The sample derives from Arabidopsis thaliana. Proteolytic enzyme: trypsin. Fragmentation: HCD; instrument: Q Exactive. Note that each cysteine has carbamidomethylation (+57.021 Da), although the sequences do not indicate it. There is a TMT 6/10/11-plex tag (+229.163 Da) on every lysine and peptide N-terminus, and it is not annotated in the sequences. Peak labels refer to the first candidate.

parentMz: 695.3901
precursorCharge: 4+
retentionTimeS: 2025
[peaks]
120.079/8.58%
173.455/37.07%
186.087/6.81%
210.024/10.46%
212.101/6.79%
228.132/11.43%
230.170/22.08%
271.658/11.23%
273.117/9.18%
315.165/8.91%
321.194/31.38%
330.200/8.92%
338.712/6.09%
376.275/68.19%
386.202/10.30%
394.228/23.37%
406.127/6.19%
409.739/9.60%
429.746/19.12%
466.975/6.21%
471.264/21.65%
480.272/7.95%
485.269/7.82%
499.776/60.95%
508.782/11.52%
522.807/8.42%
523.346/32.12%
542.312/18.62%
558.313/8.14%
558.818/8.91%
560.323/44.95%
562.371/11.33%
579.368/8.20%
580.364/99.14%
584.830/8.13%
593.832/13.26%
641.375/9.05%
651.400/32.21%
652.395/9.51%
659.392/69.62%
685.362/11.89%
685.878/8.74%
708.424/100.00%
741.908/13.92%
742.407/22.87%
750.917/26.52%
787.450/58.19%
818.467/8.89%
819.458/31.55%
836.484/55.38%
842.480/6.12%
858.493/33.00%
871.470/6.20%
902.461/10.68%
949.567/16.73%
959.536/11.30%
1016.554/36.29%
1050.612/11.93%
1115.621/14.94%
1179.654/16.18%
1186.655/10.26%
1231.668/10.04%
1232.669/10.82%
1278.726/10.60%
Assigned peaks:
m/z 376.28: y1 +K
m/z 523.35: y2 +F
m/z 580.36: y3 +G
m/z 651.40: y4 +A
m/z 708.42: y5 +G
m/z 836.48: y6 +Q
m/z 949.57: y7 +I
m/z 1050.61: y8 +T
m/z 1179.65: y9 +E
m/z 1278.73: y10 +V
m/z 560.32: b3 +QTT
m/z 659.39: b4 +V
m/z 787.45: b5 +Q
m/z 858.49: b6 +A
m/z 959.54: b7 +T
m/z 1016.55: b8 +G
m/z 1115.62: b9 +V
m/z 1186.66: b10 +A
m/z 819.46: y6-NH3
m/z 542.31: b3-H2O
m/z 641.38: b4-H2O
m/z 186.09: internal QG
m/z 228.13: internal VQ
m/z 273.12: internal ASN
m/z 315.17: internal SNL
m/z 386.20: internal ASNL
m/z 120.08: Imm-F
m/z 230.17: whole tag
Best candidate: QTTVQATGVASNLVETIQGAGFK, probability 0.99
Calculated mass: 2777.5329 Da | Precursor error: -0.6 ppm | Intensity explained: 63% | Bond coverage: 18 of 22 | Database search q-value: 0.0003 | Order not fixed by the main ion series: Q1-T3, S11-L13